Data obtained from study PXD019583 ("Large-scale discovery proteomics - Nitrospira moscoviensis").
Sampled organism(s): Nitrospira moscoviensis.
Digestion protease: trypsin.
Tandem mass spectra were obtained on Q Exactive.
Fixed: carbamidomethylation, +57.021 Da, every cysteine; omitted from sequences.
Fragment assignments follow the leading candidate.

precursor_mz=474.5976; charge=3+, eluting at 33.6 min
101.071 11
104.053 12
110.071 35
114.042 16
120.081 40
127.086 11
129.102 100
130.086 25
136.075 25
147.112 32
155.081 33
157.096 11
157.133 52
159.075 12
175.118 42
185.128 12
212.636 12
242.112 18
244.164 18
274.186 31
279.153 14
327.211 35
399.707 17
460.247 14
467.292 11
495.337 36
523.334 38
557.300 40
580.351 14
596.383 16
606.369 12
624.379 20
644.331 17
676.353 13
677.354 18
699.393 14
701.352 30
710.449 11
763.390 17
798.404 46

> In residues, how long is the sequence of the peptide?
A total of 14 residues.

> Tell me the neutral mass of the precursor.
Taking the proton mass 1.00728 off the m/z and then multiplying by 3 gives 1420.771 Da.

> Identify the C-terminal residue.
The residue is arginine (R).

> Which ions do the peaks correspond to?
  175.118 y1 +R
  274.186 y2 +V
  460.247 y4 +GE
  557.300 y5 +P
  279.153 y5++
  644.331 y6 +S
  701.352 y7 +G
  798.404 y8 +P
  399.707 y8++
  327.211 b3 +RGL
  212.636 b4++ +P
  523.334 b5 +V
  624.379 b6 +T
  606.369 b6-H2O
  495.337 a5
  596.383 a6
  242.112 PGS internal

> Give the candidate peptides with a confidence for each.
#1 RGLPVTPGSPGEVR	99%

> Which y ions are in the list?
y1, y2, y4, y5, y6, y7 and y8.